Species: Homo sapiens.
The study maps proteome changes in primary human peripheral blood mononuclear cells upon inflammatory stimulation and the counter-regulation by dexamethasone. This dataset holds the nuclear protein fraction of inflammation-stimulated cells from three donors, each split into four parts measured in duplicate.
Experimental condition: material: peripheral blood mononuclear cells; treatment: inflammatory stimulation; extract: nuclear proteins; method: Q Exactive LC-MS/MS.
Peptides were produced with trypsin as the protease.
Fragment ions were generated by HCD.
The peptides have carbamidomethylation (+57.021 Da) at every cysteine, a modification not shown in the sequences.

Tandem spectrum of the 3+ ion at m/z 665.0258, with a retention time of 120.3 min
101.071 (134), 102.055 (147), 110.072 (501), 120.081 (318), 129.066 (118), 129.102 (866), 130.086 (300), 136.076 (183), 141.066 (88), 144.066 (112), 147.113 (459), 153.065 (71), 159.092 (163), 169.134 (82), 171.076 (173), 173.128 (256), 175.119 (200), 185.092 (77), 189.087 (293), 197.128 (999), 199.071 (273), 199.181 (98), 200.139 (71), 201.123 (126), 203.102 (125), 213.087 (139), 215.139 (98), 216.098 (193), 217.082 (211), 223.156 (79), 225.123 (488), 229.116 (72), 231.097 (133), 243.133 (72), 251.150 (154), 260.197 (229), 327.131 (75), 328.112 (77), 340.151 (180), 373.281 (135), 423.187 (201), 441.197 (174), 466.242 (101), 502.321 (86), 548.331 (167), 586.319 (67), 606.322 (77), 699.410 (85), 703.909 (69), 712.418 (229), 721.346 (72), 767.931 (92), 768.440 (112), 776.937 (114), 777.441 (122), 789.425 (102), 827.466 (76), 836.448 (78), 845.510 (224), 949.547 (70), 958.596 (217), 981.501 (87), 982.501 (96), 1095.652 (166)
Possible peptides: {"(-17.03)-QLDTETNLHLNTKELLK": "99%"}
Molecular formula: C87H145N23O30
Calculated monoisotopic mass: 1992.0528 Da
Error: +1.4 ppm
Explained intensity: 74%
Backbone bonds with an ion: 11 of 16
Protein: Nucleoprotein TPR (TPR, P12270)
Position in protein: 879-895
Peak annotations:
147.11 y1
260.20 y2
373.28 y3
502.32 y4
845.51 y7
958.60 y8
1095.65 y9
548.33 y9^2
712.42 y12^2
776.94 y13^2
827.47 y14^2
225.12 b2
340.15 b3
441.20 b4
129.10 y1-18
130.09 y1-17
703.91 y12-17^2
767.93 y13-18^2
423.19 b4-18
197.13 a2
189.09 int(DT-28)
199.07 int(DT-18)
201.12 int(LD-28)
203.10 int(TE-28)
213.09 int(TE-18)
215.14 int(EL-28)
216.10 int(TN)
217.08 int(DT)
223.16 int(LH-28)
229.12 int(LD)
231.10 int(TE)
243.13 int(EL)
251.15 int(LH)
466.24 int(TNLH)
101.07 Q immonium
102.06 E immonium
110.07 H immonium
777.44 y13^2 13C